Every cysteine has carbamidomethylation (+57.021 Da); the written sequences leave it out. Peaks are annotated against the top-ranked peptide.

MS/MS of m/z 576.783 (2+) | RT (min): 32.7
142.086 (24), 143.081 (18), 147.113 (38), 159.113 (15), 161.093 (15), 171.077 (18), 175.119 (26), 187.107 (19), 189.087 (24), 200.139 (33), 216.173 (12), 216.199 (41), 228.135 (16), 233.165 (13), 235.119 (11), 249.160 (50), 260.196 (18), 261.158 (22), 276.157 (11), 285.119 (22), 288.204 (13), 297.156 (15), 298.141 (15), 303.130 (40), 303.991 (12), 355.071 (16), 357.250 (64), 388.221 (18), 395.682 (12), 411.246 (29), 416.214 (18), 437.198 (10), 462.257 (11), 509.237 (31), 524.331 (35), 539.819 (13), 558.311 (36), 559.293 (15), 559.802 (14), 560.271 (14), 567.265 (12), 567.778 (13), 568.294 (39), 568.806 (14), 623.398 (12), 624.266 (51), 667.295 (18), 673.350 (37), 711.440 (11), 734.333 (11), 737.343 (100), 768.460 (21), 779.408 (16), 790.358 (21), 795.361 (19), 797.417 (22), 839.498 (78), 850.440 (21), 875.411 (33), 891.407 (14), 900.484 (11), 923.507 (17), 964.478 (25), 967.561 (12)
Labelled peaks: y1 147.113 | y2 261.158 | y4 509.237 | y5 624.266 | y7 850.440 | y8 964.478 | b2 189.087 | b3 303.130 | b4 416.214 | y5-CH4SO 560.271 | y6-CH4SO 673.350 | y8-CH4SO 900.484 | b2-H2O 171.077 | b3-H2O 285.119 | a2 161.093 | a4 388.221 | precursor-H2O++ 567.778
Interpretation: STNILDTM(+15.99)NK - confident, 99%
Molecular formula: C46H81N13O19S
Calculated mass: 1151.5492 Da
Explained intensity: 28%
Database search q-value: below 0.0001
Source protein: WD repeat and HMG-box DNA-binding protein 1 (WDHD1, E1B7F5)
Protein positions: 932-941
Taxon: Bos taurus
Measured neutral mass: 1151.551 Da

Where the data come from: Taxonomy: Bos taurus. Recorded for this sample: material: testes parenchyma. enzyme=trypsin. Run on Q Exactive, fragmented with HCD.